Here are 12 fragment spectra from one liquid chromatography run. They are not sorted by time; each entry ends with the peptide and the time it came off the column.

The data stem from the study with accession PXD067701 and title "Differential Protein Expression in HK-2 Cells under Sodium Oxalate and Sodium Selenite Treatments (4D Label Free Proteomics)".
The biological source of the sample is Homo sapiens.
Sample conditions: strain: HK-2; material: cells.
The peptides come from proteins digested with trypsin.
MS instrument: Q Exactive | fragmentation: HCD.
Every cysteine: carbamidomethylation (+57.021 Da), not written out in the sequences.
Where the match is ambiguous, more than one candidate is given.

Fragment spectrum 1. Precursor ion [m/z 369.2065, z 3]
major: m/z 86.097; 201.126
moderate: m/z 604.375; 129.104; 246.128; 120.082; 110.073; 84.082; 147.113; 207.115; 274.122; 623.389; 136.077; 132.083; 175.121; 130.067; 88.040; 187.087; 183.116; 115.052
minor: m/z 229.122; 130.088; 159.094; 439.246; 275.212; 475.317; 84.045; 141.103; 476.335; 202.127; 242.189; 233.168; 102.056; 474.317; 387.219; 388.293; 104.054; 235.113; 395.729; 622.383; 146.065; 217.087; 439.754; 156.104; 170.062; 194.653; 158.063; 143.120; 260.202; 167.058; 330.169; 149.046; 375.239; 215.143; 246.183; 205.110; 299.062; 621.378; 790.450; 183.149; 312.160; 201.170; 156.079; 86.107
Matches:
#1 DLSWSELKK (confidence 0.99)
Annotation: y1+ (147.113); y2+ (275.212); y3+ (388.293); y3++ (194.653); y5+ (604.375); y6+ (790.450); y6++ (395.729); y7++ (439.246); b2+ (229.122); y1-H2O+ (129.104); y1-NH3+ (130.088); y6-NH3++ (387.219); a1+ (88.040); a2+ (201.126); int LK (242.189); int SW-CO (246.128); int SW (274.122); int SEL-H2O (312.160); int SEL (330.169); Imm-E-H2O (84.045); Imm-K-NH3 (84.082); Imm-L/I (86.097); Imm-E (102.056); Imm-W (159.094); a2+ iso1 (202.127)
Retention time: 28.3 min

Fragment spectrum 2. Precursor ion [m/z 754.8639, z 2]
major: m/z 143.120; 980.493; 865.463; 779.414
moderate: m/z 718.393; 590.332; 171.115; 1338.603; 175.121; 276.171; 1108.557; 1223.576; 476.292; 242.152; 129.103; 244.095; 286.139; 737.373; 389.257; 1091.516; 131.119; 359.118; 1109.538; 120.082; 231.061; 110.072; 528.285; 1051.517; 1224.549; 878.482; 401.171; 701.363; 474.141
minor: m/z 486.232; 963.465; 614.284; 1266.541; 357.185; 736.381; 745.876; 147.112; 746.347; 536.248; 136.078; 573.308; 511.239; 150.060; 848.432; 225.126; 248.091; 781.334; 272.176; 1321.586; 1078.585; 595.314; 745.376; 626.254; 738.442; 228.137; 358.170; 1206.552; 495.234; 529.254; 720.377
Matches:
#1 GIDDQDFQNSLTR (confidence 0.99)
Annotation: y1+ (175.121); y2+ (276.171); y3+ (389.257); y4+ (476.292); y5+ (590.332); y6+ (718.393); y7+ (865.463); y8+ (980.493); y9+ (1108.557); y10+ (1223.576); y11+ (1338.603); b2+ (171.115); b3+ (286.139); b4+ (401.171); y5-NH3+ (573.308); y6-NH3+ (701.363); y7-NH3+ (848.432); y8-NH3+ (963.465); y9-NH3+ (1091.516); y10-NH3+ (1206.552); y11-NH3+ (1321.586); b6-H2O+ (626.254); a2+ (143.120); precursor-NH3++ (746.347); int DQ (244.095); Imm-F (120.082)
Retention time: 31.0 min

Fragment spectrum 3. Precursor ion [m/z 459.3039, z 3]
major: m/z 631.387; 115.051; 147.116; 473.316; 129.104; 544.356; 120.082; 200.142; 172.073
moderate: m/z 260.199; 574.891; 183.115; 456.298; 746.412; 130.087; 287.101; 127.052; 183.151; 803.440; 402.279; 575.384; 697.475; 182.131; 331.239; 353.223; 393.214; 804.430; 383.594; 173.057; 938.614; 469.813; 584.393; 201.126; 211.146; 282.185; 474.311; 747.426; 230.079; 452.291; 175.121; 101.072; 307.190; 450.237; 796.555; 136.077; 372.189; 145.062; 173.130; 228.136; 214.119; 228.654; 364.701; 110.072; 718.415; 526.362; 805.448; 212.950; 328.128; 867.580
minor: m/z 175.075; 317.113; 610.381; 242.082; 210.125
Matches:
#1 QVPLAAVIKPLAR (confidence 0.99)
Annotation: y1+ (175.121); y4+ (456.298); y4++ (228.654); y5+ (584.393); y6+ (697.475); y7+ (796.555); y8+ (867.580); y9+ (938.614); y9++ (469.813); y10++ (526.362); y11++ (574.891); y11+++ (383.594); b2+ (228.136); b2-H2O+ (210.125); b9-NH3++ (452.291); a1+ (101.072); a2+ (200.142)
Retention time: 70.1 min

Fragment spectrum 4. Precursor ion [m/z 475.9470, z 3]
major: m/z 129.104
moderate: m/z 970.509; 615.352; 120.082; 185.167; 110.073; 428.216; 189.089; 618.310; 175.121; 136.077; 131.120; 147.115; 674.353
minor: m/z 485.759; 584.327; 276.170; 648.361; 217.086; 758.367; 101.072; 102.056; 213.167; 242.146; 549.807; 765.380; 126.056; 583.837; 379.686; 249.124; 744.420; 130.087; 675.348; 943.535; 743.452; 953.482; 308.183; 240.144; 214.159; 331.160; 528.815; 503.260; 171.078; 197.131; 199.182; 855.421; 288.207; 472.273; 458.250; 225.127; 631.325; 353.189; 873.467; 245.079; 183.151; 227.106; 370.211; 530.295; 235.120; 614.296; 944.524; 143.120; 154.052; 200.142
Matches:
#1 LQQLAEKPLETR (confidence 0.99)
Annotation: y1+ (175.121); y2+ (276.170); y5+ (615.352); y5++ (308.183); y6+ (743.452); y8+ (943.535); y8++ (472.273); y9++ (528.815); b3+ (370.211); y10-H2O++ (583.837); y10-NH3++ (584.327); y11-NH3++ (648.361); b2-NH3+ (225.127); b3-NH3+ (353.189); a2+ (214.159); Imm-Q (101.072); Imm-E (102.056)
Retention time: 19.7 min

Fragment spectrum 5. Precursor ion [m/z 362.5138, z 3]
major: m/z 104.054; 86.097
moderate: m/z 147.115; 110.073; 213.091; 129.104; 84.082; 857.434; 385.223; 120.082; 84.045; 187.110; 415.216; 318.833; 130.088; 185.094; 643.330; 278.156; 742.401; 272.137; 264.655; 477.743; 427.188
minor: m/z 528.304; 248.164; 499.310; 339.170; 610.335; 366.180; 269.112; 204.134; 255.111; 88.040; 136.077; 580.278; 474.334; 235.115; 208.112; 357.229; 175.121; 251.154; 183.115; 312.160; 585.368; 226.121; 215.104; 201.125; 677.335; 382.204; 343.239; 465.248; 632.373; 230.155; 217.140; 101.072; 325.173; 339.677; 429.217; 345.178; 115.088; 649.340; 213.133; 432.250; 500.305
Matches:
#1 MPDVDLHMK (confidence 0.99)
Annotation: y1+ (147.115); y2+ (278.156); y3+ (415.216); y3++ (208.112); y4+ (528.304); y4++ (264.655); y5+ (643.330); y6+ (742.401); y7+ (857.434); y7++ (429.217); y8++ (477.743); y8+++ (318.833); y1-H2O+ (129.104); y1-NH3+ (130.088); int PD-CO (185.094); int DV-CO (187.110); int PD (213.091); int DV (215.104); int LH (251.154); int HM (269.112); int PDV (312.160); int DLH (366.180); int PDVD (427.188); int VDLH (465.248); int PDVDLH (677.335); Imm-K-NH3 (84.082); Imm-L/I (86.097); Imm-D (88.040); Imm-M (104.054); Imm-H (110.073)
Retention time: 26.7 min

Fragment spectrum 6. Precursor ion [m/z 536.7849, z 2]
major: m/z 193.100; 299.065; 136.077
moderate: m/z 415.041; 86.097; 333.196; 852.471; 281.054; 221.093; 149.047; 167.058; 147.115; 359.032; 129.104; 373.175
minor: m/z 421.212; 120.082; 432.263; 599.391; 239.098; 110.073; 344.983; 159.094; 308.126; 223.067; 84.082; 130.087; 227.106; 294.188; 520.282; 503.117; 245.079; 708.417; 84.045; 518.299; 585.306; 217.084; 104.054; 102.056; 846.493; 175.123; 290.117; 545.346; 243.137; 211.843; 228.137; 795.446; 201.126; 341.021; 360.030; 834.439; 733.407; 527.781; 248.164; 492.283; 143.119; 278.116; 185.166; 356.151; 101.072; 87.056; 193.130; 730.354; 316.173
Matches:
#1 GYGSYLVWK (confidence 0.99)
Annotation: y1+ (147.115); y2+ (333.196); y3+ (432.263); y4+ (545.346); y5+ (708.417); y6+ (795.446); y7+ (852.471); b2+ (221.093); b3+ (278.116); y1-H2O+ (129.104); y1-NH3+ (130.087); y2-NH3+ (316.173); a2+ (193.100); precursor-H2O++ (527.781); int YGS-H2O (290.117); int YGS (308.126); int GSYL (421.212); Imm-K-NH3 (84.082); Imm-L/I (86.097); Imm-Y (136.077); Imm-W (159.094)
Retention time: 52.6 min

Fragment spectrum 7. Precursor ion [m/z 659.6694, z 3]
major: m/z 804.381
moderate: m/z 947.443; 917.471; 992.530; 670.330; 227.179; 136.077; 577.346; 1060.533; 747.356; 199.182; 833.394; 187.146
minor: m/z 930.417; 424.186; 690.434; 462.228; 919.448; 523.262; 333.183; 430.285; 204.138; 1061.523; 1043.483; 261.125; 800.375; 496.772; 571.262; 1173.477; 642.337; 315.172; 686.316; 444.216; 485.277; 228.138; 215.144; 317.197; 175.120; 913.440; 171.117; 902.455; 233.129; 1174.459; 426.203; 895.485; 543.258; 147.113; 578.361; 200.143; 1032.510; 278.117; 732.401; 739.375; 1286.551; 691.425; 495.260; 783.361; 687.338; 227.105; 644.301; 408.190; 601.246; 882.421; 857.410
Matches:
#1 FPYYVYNIIGGLDEEGK (confidence 0.99)
Annotation: y1+ (147.113); y2+ (204.138); y3+ (333.183); y4+ (462.228); y7+ (747.356); y8+ (804.381); y9+ (917.471); b3+ (408.190); b4+ (571.262); b5+ (670.330); b6+ (833.394); b7+ (947.443); b8+ (1060.533); y3-H2O+ (315.172); y4-H2O+ (444.216); b7-NH3+ (930.417); b8-NH3+ (1043.483); a5+ (642.337); a7+ (919.448); int IG (171.117); int II-CO (199.182); int NI-CO (200.143); int II (227.179); int NI (228.138); int PY-CO (233.129); int PY (261.125); int YN (278.117); int PYYV (523.262); int PYYVYN (800.375); Imm-Y (136.077)
Retention time: 135.3 min

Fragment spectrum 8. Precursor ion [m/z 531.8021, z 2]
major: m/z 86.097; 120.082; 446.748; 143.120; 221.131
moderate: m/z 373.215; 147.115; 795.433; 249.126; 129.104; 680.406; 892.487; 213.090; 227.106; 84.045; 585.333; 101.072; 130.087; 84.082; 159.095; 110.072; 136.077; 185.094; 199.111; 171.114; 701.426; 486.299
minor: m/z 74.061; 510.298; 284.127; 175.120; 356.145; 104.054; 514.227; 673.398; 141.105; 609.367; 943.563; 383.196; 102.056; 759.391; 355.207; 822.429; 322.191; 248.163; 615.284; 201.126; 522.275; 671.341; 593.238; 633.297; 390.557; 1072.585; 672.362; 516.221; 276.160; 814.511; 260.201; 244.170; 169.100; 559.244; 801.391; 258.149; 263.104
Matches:
#1 GIPDAVSYIK (confidence 0.99)
Annotation: y1+ (147.115); y2+ (260.201); y4+ (510.298); y5+ (609.367); y6+ (680.406); y7+ (795.433); y8+ (892.487); y8++ (446.748); b2+ (171.114); b4+ (383.196); y1-H2O+ (129.104); y1-NH3+ (130.087); a2+ (143.120); int PD-CO (185.094); int PD (213.090); int AVS (258.149); int PDA (284.127); int PDAVSY (633.297); Imm-K-NH3 (84.082); Imm-L/I (86.097); Imm-Y (136.077)
Retention time: 45.9 min

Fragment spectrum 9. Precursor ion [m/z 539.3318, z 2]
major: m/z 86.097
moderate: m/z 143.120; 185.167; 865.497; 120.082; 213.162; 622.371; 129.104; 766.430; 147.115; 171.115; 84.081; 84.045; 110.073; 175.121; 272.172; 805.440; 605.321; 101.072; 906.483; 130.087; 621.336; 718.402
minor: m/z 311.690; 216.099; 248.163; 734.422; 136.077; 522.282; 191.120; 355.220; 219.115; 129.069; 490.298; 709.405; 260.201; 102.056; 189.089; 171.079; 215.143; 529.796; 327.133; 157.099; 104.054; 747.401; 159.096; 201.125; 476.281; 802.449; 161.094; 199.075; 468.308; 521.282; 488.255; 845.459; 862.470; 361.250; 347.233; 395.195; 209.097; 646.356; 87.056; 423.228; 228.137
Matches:
#1 LVVGSPGPVPR (confidence 0.99)
Annotation: y1+ (175.121); y2+ (272.172); y6+ (622.371); y6++ (311.690); y7+ (709.405); y8+ (766.430); y9+ (865.497); b2+ (213.162); a2+ (185.167); Imm-L/I (86.097)
Retention time: 27.2 min

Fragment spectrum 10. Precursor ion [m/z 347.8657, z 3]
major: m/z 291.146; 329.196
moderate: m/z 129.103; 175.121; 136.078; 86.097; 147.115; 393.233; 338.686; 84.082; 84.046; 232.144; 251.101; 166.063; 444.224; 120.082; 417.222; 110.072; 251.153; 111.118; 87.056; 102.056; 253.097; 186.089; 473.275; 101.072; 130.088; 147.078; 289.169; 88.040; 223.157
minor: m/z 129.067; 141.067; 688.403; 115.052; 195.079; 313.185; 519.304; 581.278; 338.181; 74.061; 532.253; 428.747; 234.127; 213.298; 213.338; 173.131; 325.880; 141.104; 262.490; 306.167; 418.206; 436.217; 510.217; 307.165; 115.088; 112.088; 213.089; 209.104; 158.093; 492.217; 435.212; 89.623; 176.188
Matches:
#1 GGAAPSKPASAK (confidence 0.99)
Annotation: y1+ (147.115); y1++ (74.061); y5+ (473.275); y7+ (688.403); y8++ (393.233); y9++ (428.747); b2+ (115.052); b3+ (186.089); y1-H2O+ (129.103); y1-NH3+ (130.088); a2+ (87.056); a3+ (158.093); Imm-K-NH3 (84.082)
Retention time: 10.9 min

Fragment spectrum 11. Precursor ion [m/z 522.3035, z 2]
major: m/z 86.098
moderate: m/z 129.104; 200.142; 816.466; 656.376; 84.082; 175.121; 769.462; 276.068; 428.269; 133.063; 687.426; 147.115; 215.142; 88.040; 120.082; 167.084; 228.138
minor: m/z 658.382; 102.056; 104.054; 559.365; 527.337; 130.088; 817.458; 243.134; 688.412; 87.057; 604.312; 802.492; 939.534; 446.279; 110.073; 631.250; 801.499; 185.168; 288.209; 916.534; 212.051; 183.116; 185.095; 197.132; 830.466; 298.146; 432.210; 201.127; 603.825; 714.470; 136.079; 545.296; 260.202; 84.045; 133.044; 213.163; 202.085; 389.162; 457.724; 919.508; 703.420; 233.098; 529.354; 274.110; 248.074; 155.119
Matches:
#1 NLEQLSAIR (confidence 0.99)
Annotation: y1+ (175.121); y2+ (288.209); y4+ (446.279); y5+ (559.365); y6+ (687.426); y7+ (816.466); b2+ (228.138); y4-H2O+ (428.269); a1+ (87.057); a2+ (200.142); Imm-E-H2O (84.045); Imm-L/I (86.098); Imm-E (102.056)
Retention time: 31.9 min

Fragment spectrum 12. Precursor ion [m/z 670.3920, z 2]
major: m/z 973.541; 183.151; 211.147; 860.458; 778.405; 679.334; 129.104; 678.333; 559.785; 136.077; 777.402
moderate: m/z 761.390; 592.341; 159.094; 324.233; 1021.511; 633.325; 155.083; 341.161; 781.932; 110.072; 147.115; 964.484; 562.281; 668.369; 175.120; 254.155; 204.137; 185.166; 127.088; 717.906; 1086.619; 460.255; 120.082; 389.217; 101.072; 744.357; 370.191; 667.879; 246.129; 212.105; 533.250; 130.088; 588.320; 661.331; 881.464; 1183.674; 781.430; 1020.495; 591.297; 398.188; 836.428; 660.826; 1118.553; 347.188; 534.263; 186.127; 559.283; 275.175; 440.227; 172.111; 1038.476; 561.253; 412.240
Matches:
#1 GVPIIVQASQAEK (confidence 0.99)
Annotation: y1+ (147.115); y3+ (347.188); y5+ (562.281); y6+ (633.325); y7+ (761.390); y8+ (860.458); y9+ (973.541); y10+ (1086.619); y11+ (1183.674); y11++ (592.341); b3+ (254.155); y1-NH3+ (130.088); y7-NH3+ (744.357); a2+ (129.104); int PII (324.233); Imm-Q (101.072)
Retention time: 38.5 min